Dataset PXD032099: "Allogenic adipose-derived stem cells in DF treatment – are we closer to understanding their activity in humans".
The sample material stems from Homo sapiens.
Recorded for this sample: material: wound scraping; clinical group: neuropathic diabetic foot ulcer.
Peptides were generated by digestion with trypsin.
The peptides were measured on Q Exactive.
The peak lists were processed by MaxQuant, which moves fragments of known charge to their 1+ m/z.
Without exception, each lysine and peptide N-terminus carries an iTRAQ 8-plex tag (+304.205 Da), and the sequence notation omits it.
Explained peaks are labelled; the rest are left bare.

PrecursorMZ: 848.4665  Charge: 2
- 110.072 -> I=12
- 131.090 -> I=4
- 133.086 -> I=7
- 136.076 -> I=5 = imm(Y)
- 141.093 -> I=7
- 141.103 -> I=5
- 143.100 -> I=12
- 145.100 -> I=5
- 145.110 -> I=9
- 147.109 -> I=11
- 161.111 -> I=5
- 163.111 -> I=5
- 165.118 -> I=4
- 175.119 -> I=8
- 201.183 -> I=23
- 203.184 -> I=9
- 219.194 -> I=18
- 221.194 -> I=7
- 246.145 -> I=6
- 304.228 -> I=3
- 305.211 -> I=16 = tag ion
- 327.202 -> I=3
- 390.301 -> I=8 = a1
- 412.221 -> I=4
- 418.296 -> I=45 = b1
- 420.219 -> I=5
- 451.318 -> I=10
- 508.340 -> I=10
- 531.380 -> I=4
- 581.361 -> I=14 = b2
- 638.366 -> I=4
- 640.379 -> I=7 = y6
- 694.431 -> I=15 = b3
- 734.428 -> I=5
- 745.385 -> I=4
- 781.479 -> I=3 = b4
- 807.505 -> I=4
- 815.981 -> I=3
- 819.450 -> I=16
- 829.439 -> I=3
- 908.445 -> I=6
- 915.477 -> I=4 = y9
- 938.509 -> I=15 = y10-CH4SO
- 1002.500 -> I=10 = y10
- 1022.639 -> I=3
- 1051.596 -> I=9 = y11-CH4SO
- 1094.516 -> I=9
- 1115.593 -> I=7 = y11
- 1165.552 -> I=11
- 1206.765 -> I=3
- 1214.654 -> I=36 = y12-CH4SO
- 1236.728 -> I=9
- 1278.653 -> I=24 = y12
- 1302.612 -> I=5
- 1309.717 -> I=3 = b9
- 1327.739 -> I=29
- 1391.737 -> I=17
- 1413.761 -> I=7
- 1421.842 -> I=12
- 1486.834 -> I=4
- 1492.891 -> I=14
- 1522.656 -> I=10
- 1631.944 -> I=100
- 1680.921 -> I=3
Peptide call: IYISGM(+15.99)APRPSLA, 99%
Matched intensity: 32% | Cleavages seen: 6 of 12 | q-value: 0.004 | Protein's organism: Homo sapiens | Order not fixed by the main ion series: G5-A7, P8-R9, P10-A13